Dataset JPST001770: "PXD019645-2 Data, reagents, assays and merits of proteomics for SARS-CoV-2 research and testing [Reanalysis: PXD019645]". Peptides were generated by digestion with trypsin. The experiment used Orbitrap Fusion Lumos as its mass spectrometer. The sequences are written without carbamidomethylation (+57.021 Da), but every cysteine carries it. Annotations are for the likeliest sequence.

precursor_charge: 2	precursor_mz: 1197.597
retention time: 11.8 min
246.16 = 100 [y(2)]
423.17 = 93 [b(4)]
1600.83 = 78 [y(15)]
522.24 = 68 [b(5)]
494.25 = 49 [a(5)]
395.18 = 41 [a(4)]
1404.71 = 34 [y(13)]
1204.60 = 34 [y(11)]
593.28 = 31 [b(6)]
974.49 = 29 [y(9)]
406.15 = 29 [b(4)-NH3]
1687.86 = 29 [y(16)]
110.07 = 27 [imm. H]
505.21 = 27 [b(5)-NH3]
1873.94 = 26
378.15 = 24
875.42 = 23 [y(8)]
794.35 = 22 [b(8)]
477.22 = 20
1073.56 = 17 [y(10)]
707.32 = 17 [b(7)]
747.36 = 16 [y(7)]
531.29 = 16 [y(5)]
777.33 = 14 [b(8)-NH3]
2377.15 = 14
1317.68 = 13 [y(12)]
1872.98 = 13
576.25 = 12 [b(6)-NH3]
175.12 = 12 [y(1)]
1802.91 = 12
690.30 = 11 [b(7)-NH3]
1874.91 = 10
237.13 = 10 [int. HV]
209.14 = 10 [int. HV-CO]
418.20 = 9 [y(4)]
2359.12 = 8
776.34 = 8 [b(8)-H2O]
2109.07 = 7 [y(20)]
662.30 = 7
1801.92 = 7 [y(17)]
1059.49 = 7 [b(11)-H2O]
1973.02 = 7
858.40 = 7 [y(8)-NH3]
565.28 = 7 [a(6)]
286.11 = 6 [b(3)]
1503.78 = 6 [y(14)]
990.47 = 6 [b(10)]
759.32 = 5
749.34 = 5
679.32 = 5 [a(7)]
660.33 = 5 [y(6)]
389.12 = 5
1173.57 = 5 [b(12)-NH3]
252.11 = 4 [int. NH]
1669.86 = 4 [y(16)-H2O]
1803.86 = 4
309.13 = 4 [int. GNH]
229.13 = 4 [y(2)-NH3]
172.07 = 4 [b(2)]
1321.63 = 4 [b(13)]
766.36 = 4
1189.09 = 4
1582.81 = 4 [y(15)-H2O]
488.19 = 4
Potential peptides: {"NGNHVANSPVSIMVVQSEIGDAR": 0.99}
Elemental formula: C99H164N32O35S
Intensity explained: 85%
Bond coverage: 20 of 22
Precursor neutral mass: 2393.179 Da
Order not shown by the fragments: N1-G2, G20-D21